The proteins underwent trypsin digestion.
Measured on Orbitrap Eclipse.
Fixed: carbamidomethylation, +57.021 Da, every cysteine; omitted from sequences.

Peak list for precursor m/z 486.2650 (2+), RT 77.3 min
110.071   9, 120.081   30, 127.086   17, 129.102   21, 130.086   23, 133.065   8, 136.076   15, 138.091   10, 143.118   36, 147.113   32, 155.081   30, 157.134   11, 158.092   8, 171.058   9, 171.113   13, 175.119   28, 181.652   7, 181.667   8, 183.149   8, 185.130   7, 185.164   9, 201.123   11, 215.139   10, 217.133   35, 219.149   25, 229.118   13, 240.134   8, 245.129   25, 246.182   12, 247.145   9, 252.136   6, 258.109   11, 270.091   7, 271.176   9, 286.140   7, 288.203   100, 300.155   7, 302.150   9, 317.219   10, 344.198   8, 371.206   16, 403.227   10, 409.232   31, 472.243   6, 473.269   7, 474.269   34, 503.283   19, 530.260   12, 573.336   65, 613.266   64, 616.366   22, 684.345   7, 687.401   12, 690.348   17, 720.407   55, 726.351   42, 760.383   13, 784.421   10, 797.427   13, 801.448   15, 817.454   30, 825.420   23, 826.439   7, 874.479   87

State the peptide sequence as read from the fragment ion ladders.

Charge 2+ and m/z 486.2650 put the neutral mass of the precursor at 970.515 Da.

y series | from C-terminus | start H2O + H+ (19.018):
y1 175.119: +156.101 = R
y2 288.203: +113.084 = L/I
y3 403.227: +115.024 = D
y4 474.269: +71.042 = A
y5 573.336: +99.067 = V
y6 720.407: +147.071 = F
y7 817.454: +97.047 = P
y8 874.479: +57.025 = G
From the last y ion to the intact peptide (MH+): 97.04 = P

From the N-terminus, the b series, with one proton (1.007) as its origin:
b2 155.081: +154.074 = maybe G + P; order not shown
b3 252.136: +97.055 = P
b 684.345: +432.209 = residues not identified by this step
b 797.427: +113.082 = L/I
Taking water and the last b ion from MH+ leaves 156.09 = R

With a calculated mass of 970.524 Da, PGPFVADLR is the matched peptide. The masses do not tell L from I, so that choice is not read from the ladders.

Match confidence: high
Assignments:
  120.081 immonium F
  127.086 a2+
  143.118 int. VA-CO
  155.081 b2+
  158.092 y1-NH3+
  171.113 int. VA
  175.119 y1+
  201.123 int. DL-CO
  217.133 int. PF-CO
  219.149 int. FV-CO
  229.118 int. DL
  245.129 int. PF
  247.145 int. FV
  252.136 b3+
  271.176 y2-NH3+
  286.140 int. VAD
  288.203 y2+
  300.155 int. ADL
  302.150 int. GPF
  344.198 int. PFV
  403.227 y3+
  409.232 y7++
  474.269 y4+
  530.260 int. PFVAD
  573.336 y5+
  684.345 b7+
  720.407 y6+
  797.427 b8+
  817.454 y7+
  874.479 y8+